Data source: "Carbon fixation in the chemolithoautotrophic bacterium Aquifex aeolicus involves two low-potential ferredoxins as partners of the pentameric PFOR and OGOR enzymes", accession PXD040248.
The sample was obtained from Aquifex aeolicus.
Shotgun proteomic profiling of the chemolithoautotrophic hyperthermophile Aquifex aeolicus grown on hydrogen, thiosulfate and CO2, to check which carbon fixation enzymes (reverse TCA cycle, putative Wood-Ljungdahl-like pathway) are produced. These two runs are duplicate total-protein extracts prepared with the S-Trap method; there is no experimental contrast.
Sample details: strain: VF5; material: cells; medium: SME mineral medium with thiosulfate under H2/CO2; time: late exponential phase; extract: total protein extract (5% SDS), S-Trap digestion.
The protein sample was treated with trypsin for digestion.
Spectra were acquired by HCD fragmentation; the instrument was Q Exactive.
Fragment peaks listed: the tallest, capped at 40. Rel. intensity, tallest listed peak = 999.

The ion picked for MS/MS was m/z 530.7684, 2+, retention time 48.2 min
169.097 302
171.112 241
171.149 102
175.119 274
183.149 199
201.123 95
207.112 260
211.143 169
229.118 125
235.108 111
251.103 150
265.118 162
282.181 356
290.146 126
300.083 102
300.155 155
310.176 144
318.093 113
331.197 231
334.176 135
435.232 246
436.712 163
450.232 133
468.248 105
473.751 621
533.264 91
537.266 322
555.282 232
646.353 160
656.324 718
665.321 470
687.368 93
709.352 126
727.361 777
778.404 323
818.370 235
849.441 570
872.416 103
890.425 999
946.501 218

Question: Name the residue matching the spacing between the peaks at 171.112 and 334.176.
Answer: Difference 163.064, in line with tyrosine (Y) (residue mass 163.063).

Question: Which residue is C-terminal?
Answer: Lysine, K.

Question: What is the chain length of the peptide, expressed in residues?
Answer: Number of residues: 10.

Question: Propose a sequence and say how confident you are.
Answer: GIYATSGTYK [99%]

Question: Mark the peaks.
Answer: b2 (171.11); YA-CO internal (207.11); YA internal (235.11); TY internal (265.12); y2 (310.18); b3 (334.18); y8-H2O²⁺ (436.71); y4-H2O (450.23); y4 (468.25); y5-H2O (537.27); y5 (555.28); y6 (656.32); y7-H2O (709.35); y7 (727.36); y8-H2O (872.42); y8 (890.43)

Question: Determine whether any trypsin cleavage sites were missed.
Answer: There are none.

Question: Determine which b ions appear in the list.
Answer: b2 and b3.